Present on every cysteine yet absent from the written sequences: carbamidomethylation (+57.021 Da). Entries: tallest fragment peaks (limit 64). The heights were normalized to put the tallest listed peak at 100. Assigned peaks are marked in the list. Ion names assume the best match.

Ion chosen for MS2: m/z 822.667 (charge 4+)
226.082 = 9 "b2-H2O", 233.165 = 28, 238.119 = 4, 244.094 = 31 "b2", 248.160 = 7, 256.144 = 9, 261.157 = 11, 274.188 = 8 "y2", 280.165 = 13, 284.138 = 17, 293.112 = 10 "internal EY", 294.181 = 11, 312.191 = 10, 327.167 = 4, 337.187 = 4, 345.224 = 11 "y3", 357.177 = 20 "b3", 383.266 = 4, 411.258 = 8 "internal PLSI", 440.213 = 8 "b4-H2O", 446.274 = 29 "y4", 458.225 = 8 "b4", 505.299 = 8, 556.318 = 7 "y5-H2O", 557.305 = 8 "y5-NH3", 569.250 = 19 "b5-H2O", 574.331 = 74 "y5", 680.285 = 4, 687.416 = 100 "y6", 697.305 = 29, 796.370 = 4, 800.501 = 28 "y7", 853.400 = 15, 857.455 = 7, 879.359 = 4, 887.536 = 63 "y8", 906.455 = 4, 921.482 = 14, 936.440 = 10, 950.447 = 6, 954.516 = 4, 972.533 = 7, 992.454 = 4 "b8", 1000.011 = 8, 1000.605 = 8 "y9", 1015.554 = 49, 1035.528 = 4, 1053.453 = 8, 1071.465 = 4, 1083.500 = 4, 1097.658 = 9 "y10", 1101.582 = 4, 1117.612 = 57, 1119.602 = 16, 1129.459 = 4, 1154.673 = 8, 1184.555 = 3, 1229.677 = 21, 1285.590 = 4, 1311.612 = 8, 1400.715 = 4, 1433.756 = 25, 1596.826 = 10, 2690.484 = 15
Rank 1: NELTEYEIAQLEEHEFSAGPLSILQTAVR
Confidence in the match: 99%
Next best: none
Mods: none
Chemical formula: C145H227N37O50
Theoretical neutral mass: 3286.6358 Da
Taxon: Verticillium dahliae
Neutral mass: 3286.639 Da

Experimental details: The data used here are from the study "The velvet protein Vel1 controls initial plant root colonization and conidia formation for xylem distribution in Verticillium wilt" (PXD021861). Biological source: Verticillium dahliae JR2. The study characterises the four velvet proteins of the plant-pathogenic fungus Verticillium dahliae (Vel1, Vel2, Vel3, Vos1) in development, secondary metabolism and tomato infection. For the proteomics part, GFP-tagged velvet proteins were affinity-purified from vegetative mycelium with GFP-Trap beads and compared with free GFP and wild-type controls to find interaction partners. Recorded for this sample: strain: JR2; material: mycelium; medium: potato dextrose medium; time: 72 h growth; extract: GFP-Trap affinity pull-down. Digestion enzyme: trypsin. Measured on Q Exactive HF. Peaks come from MaxQuant's processed lists, in which most multiply charged fragments are given as 1+.